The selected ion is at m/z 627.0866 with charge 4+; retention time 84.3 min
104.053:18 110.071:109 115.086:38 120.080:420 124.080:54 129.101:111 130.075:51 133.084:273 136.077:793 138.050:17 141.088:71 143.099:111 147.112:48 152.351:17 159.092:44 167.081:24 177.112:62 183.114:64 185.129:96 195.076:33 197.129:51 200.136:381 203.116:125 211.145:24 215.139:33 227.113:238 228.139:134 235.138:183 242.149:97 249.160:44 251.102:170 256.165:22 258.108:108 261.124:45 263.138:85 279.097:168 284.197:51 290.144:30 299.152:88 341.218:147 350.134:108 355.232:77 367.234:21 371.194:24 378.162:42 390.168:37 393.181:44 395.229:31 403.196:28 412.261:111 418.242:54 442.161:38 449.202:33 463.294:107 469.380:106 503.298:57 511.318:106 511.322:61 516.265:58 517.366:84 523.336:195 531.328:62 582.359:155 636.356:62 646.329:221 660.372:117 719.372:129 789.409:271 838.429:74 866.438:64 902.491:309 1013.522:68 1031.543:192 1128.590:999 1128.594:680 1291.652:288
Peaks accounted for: y2 at 290.144, y3 at 418.242, y4 at 531.328, y5 at 660.372, y6 at 789.409, y7 at 902.491, y8 at 1031.543, y8^2 at 516.265, y9 at 1128.590, y10 at 1291.652, y10^2 at 646.329, b2 at 228.139, b3 at 341.218, b4 at 412.261, b5 at 511.322, b6 at 582.359, y8-H2O at 1013.522, b4-NH3 at 395.229, a2 at 200.136, internal LA at 185.129, internal AVA at 242.149, internal DY-CO at 251.102, internal AIA at 256.165, internal AAD at 258.108, internal YP at 261.124, internal YV at 263.138, internal DY at 279.097, internal LAV at 284.197, internal ADY at 350.134, internal LAVA at 355.232, internal IAAD at 371.194, internal YPE at 390.168, internal ADYV at 449.202, imm(Y) at 136.077
Plausible peptides: {"NLLAVAIAADYVYPEIEELKDR": 0.99}
Modifications: none
Monoisotopic mass: 2504.3163 Da
Precursor error: +0.4 ppm
Share of listed intensity explained: 57%
Cleavages seen: 14 of 21
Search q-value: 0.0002
Observed mass: 2504.317 Da
Order taken from the database: N1-L2, I7-V12, D21-R22

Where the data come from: Protein digestion was performed with trypsin.